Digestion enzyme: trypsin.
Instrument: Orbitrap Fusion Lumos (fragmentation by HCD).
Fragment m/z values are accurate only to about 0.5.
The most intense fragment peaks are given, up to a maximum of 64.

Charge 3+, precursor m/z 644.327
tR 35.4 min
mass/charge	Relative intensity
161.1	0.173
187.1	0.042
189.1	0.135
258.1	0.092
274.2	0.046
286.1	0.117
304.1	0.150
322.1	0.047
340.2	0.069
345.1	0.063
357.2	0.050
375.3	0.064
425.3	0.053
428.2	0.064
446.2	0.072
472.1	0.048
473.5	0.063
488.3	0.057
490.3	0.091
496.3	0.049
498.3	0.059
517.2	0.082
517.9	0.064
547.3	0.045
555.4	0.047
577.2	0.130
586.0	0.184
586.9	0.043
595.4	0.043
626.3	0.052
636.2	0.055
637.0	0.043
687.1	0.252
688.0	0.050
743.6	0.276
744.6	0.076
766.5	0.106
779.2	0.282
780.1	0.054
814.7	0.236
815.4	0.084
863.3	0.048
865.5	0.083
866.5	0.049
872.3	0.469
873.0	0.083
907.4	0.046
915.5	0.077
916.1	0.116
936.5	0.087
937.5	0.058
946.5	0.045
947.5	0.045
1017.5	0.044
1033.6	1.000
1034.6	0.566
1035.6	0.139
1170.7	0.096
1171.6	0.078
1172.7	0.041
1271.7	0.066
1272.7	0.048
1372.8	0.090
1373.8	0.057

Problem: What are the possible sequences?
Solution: TSDAAITTHPAVFEAMIR
How sure: 99%

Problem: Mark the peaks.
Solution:
- 490.3: y4
- 766.5: y6
- 865.5: y7
- 936.5: y8
- 1033.6: y9
- 517.2: y9^2
- 1170.7: y10
- 586.0: y10^2
- 1271.7: y11
- 1372.8: y12
- 687.1: y12^2
- 743.6: y13^2
- 779.2: y14^2
- 814.7: y15^2
- 872.3: y16^2
- 915.5: y17^2
- 189.1: b2
- 304.1: b3
- 375.3: b4
- 446.2: b5
- 498.3: b10^2
- 286.1: b3-H2O
- 357.2: b4-H2O
- 428.2: b5-H2O
- 161.1: a2
- 866.5: y7 M+1
- 937.5: y8 M+1
- 1034.6: y9 M+1
- 1171.6: y10 M+1
- 1272.7: y11 M+1
- 1373.8: y12 M+1

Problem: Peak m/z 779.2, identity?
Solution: Peak at m/z 779.2, assigned y14^2: the last 14 residues (AITTHPAVFEAMIR), charge 2+.